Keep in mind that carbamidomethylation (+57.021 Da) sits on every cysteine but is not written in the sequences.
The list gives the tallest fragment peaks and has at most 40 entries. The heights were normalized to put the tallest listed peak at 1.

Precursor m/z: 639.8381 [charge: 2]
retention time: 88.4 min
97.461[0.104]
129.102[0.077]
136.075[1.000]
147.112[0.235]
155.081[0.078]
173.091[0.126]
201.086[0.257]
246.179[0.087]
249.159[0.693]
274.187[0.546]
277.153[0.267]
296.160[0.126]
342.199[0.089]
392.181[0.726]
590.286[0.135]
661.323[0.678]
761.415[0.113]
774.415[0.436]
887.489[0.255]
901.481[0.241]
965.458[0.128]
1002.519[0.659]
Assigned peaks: Imm-Y = 136.08, b3 = 392.18, a2 = 249.16, y6 = 661.32, y9 = 1002.52, y2 = 274.19, y7 = 774.42, b2 = 277.15, y8 = 887.49, y5 = 590.29, internal-LDL = 342.20
Candidates, best first: {"YLDLIANSDVR": "99%"}
Modified residues: none; Elemental formula: C56H91N15O19; Calculated monoisotopic mass: 1277.6616 Da; Precursor mass error: +0.1 ppm; Explained intensity: 78%; Bonds covered: 6 of 10; Measured neutral mass: 1277.662 Da; Order not fixed by the main ion series: Y1-L2, N7-D9, V10-R11

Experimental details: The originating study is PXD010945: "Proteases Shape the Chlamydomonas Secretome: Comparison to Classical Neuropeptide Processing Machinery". Organism of origin: Chlamydomonas reinhardtii. Recorded for this sample: material: soluble secretome of mating gametes; extract: SDS-PAGE gel slice, tryptic digest. Proteolytic enzyme: trypsin. Data acquired on Orbitrap Fusion.